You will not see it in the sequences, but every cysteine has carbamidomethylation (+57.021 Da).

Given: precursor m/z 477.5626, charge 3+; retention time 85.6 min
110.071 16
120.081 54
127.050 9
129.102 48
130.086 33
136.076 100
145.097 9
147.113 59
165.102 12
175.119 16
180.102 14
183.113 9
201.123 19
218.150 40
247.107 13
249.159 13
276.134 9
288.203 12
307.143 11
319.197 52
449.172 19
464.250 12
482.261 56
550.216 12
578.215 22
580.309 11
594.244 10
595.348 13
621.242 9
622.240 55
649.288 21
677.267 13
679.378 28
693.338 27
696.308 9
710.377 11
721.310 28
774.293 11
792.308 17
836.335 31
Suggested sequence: GNPTVEVDLYTAK plus an aluminium ion in place of three protons (+23.958 Da), site not determined
Confidence in the match: 0.90
Measured neutral mass: 1429.666 Da
Fragment assignments: 129.102 is y1-H2O; 130.086 is y1-NH3; 136.076 is Imm-Y; 147.113 is y1; 201.123 is y2-NH3; 218.150 is y2; 319.197 is y3; 464.250 is y4-H2O; 482.261 is y4; 594.244 is a6; 595.348 is y5; 622.240 is b6; 710.377 is y6; 721.310 is b7; 836.335 is b8

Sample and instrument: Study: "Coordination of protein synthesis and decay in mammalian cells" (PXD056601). The specimen is from Mus musculus. Digestion enzyme: trypsin. The peptide ions were fragmented by HCD; the mass spectrometer was Orbitrap Exploris 480.